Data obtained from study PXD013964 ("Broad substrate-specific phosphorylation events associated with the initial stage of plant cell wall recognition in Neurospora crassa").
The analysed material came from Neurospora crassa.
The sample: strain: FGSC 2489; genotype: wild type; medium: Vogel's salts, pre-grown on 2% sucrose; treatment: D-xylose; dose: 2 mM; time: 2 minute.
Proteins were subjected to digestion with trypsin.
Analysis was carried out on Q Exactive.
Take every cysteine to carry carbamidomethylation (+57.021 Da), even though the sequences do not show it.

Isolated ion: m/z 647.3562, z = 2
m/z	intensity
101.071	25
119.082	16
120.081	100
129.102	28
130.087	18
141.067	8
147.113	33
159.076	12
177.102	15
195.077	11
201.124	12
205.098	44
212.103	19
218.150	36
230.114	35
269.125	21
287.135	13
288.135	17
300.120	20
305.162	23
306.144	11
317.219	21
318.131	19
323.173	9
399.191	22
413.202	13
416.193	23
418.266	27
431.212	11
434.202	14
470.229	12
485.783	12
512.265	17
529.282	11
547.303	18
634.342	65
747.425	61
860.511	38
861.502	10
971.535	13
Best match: FGTQIISETVAK, probability 0.99
Molecular formula: C58H96N14O19
Theoretical neutral mass: 1292.6976 Da
Error: +0.2 ppm
Explained intensity: 86%
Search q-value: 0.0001
Species: Neurospora crassa
Measured neutral mass: 1292.698 Da
Assignments: 101.071 imm. Q | 120.081 imm. F | 129.102 y1-H2O | 130.087 y1-NH3 | 141.067 int GT-H2O | 147.113 y1 | 159.076 int GT | 177.102 a2 | 201.124 y2-NH3 | 205.098 b2 | 212.103 int TQ-H2O | 218.150 y2 | 230.114 int TQ | 269.125 int GTQ-H2O | 287.135 int GTQ | 288.135 b3-H2O | 300.120 int SET-H2O | 306.144 b3 | 317.219 y3 | 318.131 int SET | 416.193 b4-H2O | 418.266 y4 | 431.212 int ISET | 434.202 b4 | 485.783 y9-H2O++ | 529.282 b5-H2O | 547.303 y5 | 634.342 y6 | 747.425 y7 | 860.511 y8 | 971.535 y9-NH3